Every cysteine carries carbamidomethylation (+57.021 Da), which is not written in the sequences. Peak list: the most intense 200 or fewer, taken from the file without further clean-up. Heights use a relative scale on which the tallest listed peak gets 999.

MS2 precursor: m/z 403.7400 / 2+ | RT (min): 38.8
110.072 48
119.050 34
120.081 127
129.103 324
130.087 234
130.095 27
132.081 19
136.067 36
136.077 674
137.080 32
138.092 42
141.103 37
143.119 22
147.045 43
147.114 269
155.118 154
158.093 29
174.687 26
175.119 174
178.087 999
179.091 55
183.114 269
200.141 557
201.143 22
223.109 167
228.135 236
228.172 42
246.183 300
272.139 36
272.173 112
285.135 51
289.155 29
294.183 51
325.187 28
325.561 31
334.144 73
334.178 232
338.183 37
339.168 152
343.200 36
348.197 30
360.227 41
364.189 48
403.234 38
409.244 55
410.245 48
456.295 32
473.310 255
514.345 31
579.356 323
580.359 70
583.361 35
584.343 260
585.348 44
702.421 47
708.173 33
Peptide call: [Acetyl]-YKINVK 90%
Molecular formula: C38H63N9O10 | Mass error: -5.4 ppm | Backbone bonds with an ion: 4 of 5 | Protein match: Heat shock 70 kDa protein 4L (HSPA4L, O95757) | Precursor neutral mass: 805.465 Da
Peak identities: y1-H2O = 129.10, y1-NH3 = 130.09, imm(Y) = 136.08, imm(Y) iso1 = 137.08, y1 = 147.11, a1 = 178.09, a1 iso1 = 179.09, IN-CO internal = 200.14, IN-CO internal iso1 = 201.14, IN internal = 228.14, y2-H2O = 228.17, y2 = 246.18, b2 = 334.18, y3-NH3 = 343.20, y3 = 360.23, y4 = 473.31

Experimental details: The sample material stems from Homo sapiens. Digested with trypsin. MS/MS fragmentation: HCD.